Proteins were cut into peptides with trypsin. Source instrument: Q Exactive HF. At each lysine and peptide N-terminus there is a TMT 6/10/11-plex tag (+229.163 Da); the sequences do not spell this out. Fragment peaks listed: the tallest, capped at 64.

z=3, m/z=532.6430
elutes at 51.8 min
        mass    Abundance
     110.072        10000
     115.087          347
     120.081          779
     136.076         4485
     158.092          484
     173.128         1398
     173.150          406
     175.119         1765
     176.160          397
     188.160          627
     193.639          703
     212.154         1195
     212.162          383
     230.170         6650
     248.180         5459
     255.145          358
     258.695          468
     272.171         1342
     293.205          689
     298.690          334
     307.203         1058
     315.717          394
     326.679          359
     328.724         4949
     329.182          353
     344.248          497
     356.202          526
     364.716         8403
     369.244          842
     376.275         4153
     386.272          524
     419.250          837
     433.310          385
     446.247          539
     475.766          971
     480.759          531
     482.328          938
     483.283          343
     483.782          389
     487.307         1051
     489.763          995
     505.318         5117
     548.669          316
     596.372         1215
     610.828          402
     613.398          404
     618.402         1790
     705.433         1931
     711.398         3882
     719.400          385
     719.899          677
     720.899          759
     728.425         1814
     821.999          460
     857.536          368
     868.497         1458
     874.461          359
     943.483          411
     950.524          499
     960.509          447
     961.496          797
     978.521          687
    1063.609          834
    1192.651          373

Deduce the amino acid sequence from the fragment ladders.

Precursor m/z 532.6430 at 3+ works out to 1594.907 Da neutral mass.

y-ion ladder, read starting at the C-terminus, from H2O plus a proton (19.018):
y1 376.275: +357.257 = K(+229.16)
y2 505.318: +129.043 = E
y3 618.402: +113.084 = L/I
y4 705.433: +87.031 = S
y5 868.497: +163.064 = Y
Remainder from the last y ion to MH+: 727.42 = an unread stretch

b ions, from the N-terminus, starting at a proton (1.007):
b1 386.272: +385.265 = R with the terminal +229.16
b3 613.398: +227.126 = tentatively A + R, or L/I + N, or Q + V, order unknown
b4 728.425: +115.027 = D
b6 978.521: +250.096 = tentatively C + F, or S + Y, order unknown
The whole peptide (MH+ - H2O) lies 599.38 above the last b ion, matching an unread stretch

That gives R(227.126 Da)DYSLEK; these steps do not settle the rest. Any L could be I.

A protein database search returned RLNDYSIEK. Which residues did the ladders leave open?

227.126 = LN (calculated 227.127)
Total: 1594.908 Da calculated, 1594.907 Da from the precursor.

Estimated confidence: confident, 99%
Marked peaks:
376.28 y1
505.32 y2
618.40 y3
705.43 y4
868.50 y5
386.27 b1
193.64 b1^2+
613.40 b3
307.20 b3^2+
728.43 b4
364.72 b4^2+
446.25 b5^2+
978.52 b6
489.76 b6^2+
610.83 b8^2+
487.31 y2-18
1192.65 y8-18
482.33 b2-17
596.37 b3-17
298.69 b3-17^2+
711.40 b4-17
356.20 b4-17^2+
874.46 b5-17
960.51 b6-18
961.50 b6-17
480.76 b6-18^2+
950.52 a6
136.08 imm Y
230.17 whole tag